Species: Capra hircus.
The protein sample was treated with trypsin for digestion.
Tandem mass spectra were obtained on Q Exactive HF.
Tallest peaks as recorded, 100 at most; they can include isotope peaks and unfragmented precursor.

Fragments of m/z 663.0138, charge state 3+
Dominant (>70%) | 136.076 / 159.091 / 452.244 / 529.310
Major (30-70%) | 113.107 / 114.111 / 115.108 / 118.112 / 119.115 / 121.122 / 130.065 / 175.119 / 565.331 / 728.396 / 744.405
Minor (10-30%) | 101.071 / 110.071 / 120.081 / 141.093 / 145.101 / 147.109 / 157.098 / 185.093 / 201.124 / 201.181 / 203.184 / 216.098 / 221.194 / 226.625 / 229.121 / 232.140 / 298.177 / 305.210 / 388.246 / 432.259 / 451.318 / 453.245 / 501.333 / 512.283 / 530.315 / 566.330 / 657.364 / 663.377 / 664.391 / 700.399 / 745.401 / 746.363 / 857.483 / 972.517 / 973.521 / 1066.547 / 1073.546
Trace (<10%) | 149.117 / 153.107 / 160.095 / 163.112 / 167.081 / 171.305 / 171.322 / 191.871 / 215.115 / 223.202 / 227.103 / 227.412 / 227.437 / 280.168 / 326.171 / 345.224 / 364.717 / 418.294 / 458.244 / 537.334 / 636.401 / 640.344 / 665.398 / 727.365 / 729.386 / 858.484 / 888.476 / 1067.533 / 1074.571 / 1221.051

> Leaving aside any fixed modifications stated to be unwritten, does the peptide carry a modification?
Yes. Present: an iTRAQ 8-plex tag on the N-terminus and oxidation on M1.

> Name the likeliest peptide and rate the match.
1. [+304.2054]-M[+15.9949]IYWTDISQPSIGR	99%

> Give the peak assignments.
y1 +R 175.119 | y2 +G 232.140 | y3 +I 345.224 | y4 +S 432.259 | y5 +P 529.310 | y6 +Q 657.364 | y7 +S 744.405 | y8 +I 857.483 | y9 +D 972.517 | y10 +T 1073.546 | b1 +[+304.2054]-M[+15.9949] 452.244 | b2 +I 565.331 | b3 +Y 728.396 | y2-NH3 215.115 | y5-NH3 512.283 | y6-NH3 640.344 | y7-NH3 727.365 | b2-CH4SO 501.333 | b3-CH4SO 664.391 | b6-CH4SO 1066.547 | a2 537.334 | a3 700.399 | internal-PS-CO 157.098 | internal-PS-H2O 167.081 | internal-PS 185.093 | internal-IS 201.124 | internal-SQ 216.098 | internal-PSI 298.177 | Imm-Q 101.071 | Imm-Y 136.076 | Imm-W 159.091 | cleaved tag 305.210 | reporter ion 113.107 | reporter ion 114.111 | reporter ion 115.108 | reporter ion 118.112 | reporter ion 119.115 | reporter ion 121.122 | Imm-W 13C 160.095 | b1 13C 453.245 | y5 13C 530.315 | b2 13C 566.330 | b3-CH4SO 13C 665.398 | y8 13C 858.484 | y9 13C 973.521

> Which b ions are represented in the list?
b1, b2 and b3.

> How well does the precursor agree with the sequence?
The error is +0.4 ppm relative to the theoretical m/z of 663.0135.

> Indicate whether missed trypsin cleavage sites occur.
There are none.